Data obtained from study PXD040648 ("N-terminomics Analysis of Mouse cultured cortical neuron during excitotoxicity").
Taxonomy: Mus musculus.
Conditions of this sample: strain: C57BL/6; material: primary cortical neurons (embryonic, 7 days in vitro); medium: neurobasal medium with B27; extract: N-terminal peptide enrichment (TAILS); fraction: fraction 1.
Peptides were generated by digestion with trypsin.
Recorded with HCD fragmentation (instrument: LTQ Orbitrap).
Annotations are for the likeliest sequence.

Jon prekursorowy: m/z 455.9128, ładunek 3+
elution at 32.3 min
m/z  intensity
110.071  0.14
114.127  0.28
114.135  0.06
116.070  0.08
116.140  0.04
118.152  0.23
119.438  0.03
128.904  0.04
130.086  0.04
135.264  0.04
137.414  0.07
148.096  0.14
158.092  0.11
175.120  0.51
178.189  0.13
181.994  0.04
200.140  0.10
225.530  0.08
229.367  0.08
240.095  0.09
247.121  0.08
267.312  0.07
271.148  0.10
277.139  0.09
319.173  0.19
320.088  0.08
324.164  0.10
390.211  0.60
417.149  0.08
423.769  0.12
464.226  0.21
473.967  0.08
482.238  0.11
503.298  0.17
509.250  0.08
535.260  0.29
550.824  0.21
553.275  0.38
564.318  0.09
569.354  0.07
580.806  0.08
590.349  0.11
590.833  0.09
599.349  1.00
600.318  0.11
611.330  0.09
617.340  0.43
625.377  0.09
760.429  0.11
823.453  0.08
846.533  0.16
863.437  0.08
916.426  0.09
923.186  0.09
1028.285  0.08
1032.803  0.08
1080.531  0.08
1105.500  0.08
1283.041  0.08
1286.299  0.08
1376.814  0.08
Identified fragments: 110.071 imm(H), 116.070 b1, 158.092 y1-17, 175.120 y1, 277.139 b6^2, 319.173 y3, 324.164 b3, 390.211 y4, 464.226 b5-18, 482.238 b5, 503.298 y5, 535.260 b6-18, 553.275 b6, 600.318 y6-17, 617.340 y6, 863.437 b9
Possible identities: {"(+28.03)-SAHGTAPVNIAGSR": 0.90}
Calculated mass: 1364.7161 Da | Mass error: +0.4 ppm | Matched intensity: 41% | Species: Mus musculus | Neutral mass: 1364.717 Da